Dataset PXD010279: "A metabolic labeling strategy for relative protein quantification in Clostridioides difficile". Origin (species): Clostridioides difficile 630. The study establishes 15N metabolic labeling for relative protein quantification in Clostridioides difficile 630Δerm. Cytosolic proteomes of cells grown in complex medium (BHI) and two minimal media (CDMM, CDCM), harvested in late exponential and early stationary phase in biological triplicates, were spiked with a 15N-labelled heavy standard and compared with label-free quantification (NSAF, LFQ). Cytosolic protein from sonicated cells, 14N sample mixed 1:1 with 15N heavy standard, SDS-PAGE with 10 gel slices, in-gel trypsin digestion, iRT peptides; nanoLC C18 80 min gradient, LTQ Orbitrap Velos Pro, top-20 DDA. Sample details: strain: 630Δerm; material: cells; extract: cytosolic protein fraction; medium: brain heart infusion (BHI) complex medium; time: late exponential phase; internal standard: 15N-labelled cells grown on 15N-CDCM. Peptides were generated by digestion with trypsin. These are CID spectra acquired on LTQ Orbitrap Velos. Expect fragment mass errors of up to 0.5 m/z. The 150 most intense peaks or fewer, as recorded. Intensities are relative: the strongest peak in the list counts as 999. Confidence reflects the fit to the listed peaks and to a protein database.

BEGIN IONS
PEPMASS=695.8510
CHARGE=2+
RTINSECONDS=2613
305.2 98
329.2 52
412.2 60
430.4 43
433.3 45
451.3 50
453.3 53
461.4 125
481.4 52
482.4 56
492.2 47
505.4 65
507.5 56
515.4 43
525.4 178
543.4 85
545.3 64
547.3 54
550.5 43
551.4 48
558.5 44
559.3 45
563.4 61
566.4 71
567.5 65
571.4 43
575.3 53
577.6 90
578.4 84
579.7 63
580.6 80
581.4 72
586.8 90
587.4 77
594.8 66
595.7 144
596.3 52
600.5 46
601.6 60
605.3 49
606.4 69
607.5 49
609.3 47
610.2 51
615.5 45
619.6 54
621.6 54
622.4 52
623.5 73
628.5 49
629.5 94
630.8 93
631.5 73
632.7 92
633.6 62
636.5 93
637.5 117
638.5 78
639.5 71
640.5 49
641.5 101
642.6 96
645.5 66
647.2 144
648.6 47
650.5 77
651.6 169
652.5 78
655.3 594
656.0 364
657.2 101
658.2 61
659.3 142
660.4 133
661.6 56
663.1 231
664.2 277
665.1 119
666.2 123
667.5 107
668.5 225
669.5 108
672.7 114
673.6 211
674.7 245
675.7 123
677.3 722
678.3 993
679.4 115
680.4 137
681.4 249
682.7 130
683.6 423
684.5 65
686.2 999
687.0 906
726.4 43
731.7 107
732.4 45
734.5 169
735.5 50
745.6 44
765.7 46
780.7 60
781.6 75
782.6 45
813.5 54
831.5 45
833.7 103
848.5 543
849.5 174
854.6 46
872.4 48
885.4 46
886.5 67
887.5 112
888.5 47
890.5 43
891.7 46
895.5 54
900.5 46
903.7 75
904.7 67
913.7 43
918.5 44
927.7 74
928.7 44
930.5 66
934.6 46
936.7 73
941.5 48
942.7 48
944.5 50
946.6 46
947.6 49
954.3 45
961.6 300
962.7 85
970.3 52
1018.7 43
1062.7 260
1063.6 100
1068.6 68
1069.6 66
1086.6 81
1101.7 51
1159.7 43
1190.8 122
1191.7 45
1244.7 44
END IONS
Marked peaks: y3 +GTK = 305.2; y5 +GV = 461.4; y7 +SW = 734.5; y8 +N = 848.5; y9 +I = 961.6; y10 +T = 1062.7; y12 +GA = 1190.8; b4 = 329.2; b5 +T = 430.4; b6 +I = 543.4; b9 +NSW = 930.5; b11 +GV = 1086.6; b13 +GT = 1244.7; y9-NH3 = 944.5; b5-H2O = 412.2; b6-H2O = 525.4; b8-H2O = 726.4; b11-H2O = 1068.6; a6 = 515.4; y7 isotope = 735.5; y8 isotope = 849.5; y9 isotope = 962.7; y10 isotope = 1063.6; y12 isotope = 1191.7
Proposed peptides: {"AEGATINSWGVGTK": 0.99}
Modified residues: none
Chemical formula: C60H95N17O21
Order taken from the database: A1-E2, G3-A4, S8-W9, G10-V11, G12-T13